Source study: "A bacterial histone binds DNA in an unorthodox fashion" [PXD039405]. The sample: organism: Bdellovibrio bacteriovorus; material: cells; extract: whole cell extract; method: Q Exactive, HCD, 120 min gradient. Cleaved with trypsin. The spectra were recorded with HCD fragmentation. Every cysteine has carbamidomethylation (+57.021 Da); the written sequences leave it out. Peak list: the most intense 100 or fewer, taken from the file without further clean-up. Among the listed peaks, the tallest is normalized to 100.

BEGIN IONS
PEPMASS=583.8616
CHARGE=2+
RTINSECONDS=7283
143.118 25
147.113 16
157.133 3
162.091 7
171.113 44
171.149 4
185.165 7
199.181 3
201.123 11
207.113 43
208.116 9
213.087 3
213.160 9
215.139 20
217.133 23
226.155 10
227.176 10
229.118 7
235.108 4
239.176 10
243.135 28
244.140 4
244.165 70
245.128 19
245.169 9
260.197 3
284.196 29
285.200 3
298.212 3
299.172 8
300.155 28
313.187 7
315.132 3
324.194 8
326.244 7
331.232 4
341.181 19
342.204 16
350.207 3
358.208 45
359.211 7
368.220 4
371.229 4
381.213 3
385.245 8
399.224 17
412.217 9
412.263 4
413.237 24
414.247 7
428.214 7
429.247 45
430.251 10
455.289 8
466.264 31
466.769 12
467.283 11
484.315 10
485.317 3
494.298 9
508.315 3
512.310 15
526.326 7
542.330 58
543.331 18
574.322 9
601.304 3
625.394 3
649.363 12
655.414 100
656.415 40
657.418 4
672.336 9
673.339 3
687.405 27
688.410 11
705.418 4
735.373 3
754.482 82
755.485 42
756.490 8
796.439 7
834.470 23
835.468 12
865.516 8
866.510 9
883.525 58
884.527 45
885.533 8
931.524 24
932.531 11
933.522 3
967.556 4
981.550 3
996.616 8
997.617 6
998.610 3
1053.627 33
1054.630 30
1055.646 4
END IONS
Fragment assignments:
- y1, 147.11
- y2, 244.17
- y3, 358.21
- y4, 429.25
- y5, 542.33
- y6, 655.41
- y7, 754.48
- y8, 883.53
- y9, 996.62
- y10, 1053.63
- b2, 171.11
- b3, 284.20
- b4, 413.24
- b5, 512.31
- b6, 625.39
- y2-H2O, 226.16
- y3-NH3, 341.18
- y4-NH3, 412.22
- y8-H2O, 865.52
- b5-H2O, 494.30
- a2, 143.12
- a4, 385.25
- a5, 484.32
- internal-VL-CO, 185.17
- internal-LL-CO, 199.18
- internal-EV-CO, 201.12
- internal-VL, 213.16
- internal-LE-CO, 215.14
- internal-LL, 227.18
- internal-EV, 229.12
- internal-LE, 243.14
- internal-LLA, 298.21
- internal-LAN, 299.17
- internal-GLE, 300.16
- internal-LEV-H2O, 324.19
- internal-VLL, 326.24
- internal-LEV, 342.20
- internal-GLEV, 399.22
- internal-LEVL, 455.29
- internal-LE 13C, 244.14
- y2 13C, 245.17
- b3 13C, 285.20
- y3 13C, 359.21
- y4 13C, 430.25
- a5 13C, 485.32
- y5 13C, 543.33
- y6 13C, 656.42
- y6 13C2, 657.42
- y7 13C, 755.49
- y7 13C2, 756.49
- y8 13C, 884.53
- y8 13C2, 885.53
- y9 13C, 997.62
- y10 13C, 1054.63
Candidate peptides:
* LGLEVLLANPK, 99%
PTMs: none
Monoisotopic mass: 1165.7071 Da
Share of listed intensity explained: 73%
Bond coverage: 10 of 10
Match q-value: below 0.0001
From protein: Putative membrane protein (Bd0152, Q6MRD6)
Species: Bdellovibrio bacteriovorus
Precursor neutral mass: 1165.709 Da
Likely also present: SFPFIQDAIK/2 at m/z 583.32, with b2 235.11, y2 260.20, y3 331.23, y5 574.32, y6 687.41, y7 834.47, y8 931.52